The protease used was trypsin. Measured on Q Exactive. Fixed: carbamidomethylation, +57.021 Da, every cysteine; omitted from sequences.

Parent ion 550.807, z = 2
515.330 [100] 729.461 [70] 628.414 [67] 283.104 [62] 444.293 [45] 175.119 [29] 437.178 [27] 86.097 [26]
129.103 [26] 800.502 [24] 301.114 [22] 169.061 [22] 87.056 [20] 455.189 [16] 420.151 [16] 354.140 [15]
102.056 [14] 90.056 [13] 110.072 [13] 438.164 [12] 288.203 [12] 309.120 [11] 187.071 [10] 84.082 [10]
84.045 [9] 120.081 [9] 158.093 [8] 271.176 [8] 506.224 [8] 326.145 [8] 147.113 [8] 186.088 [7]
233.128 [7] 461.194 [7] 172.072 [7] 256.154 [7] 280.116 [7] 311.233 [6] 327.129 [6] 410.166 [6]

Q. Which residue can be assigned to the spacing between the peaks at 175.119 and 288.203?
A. Spacing 113.084 -> leucine or isoleucine (L/I), residue mass 113.084.

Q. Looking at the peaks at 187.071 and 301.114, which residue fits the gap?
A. Here the gap is 114.043, a match for asparagine (N) with its residue mass of 114.043.

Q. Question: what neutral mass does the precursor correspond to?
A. With 1.00728 as the proton mass, (m/z − 1.00728) × 2 = 1099.599 Da.

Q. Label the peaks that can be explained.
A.
m/z 175.12: y1
m/z 288.20: y2
m/z 444.29: y4
m/z 515.33: y5
m/z 628.41: y6
m/z 729.46: y7
m/z 800.50: y8
m/z 187.07: b2
m/z 301.11: b3
m/z 158.09: y1-NH3
m/z 271.18: y2-NH3
m/z 169.06: b2-H2O
m/z 283.10: b3-H2O
m/z 354.14: b4-H2O
m/z 455.19: b5-H2O
m/z 102.06: a1
m/z 172.07: GN internal
m/z 186.09: NA internal
m/z 84.05: E-H2O immonium
m/z 86.10: L/I immonium
m/z 87.06: N immonium

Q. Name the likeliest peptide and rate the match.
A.
1. EGNATIAGVIR (99%)

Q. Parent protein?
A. Uncharacterized protein (MXAN_7212, Q1CW98), residues 38 to 48.

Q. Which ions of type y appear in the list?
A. y1, y2, y4, y5, y6, y7 and y8.